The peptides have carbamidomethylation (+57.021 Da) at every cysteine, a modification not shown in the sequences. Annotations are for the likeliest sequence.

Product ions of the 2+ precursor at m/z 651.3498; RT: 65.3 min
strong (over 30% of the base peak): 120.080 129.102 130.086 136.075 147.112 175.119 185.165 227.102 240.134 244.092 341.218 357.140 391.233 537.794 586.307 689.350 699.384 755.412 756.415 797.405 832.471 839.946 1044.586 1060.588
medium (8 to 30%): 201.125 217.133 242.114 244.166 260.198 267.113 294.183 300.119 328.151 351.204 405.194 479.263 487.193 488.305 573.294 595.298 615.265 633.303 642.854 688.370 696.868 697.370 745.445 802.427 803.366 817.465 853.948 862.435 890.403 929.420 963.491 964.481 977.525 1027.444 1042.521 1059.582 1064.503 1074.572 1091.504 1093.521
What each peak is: y1 147.112; y2 260.198; y4 488.305; y6 745.445; y7 832.471; y9 1060.588; b2 242.114; b3 357.140; b8 929.420; y1-H2O 129.102; y1-NH3 130.086; y10-NH3 2+ 586.307
Best match: [Acetyl]-AQDLSEKDLLK, very high, 99%
Modifications: acetylation on the N-terminus
Formula: C56H96N14O21
Calculated monoisotopic mass: 1300.6874 Da
Bonds covered: 8 of 10
Organism: Homo sapiens
Stretches of unproven order: A1-Q2, E6-K7

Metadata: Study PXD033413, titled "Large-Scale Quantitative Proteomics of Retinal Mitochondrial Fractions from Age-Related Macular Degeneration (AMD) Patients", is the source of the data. The sample material stems from Homo sapiens. Sample conditions: material: retinal pigment epithelium, organelle-enriched fraction; clinical group: no AMD (Minnesota Grading System stage 1). enzyme=trypsin. The instrument in this experiment was Orbitrap Fusion Lumos.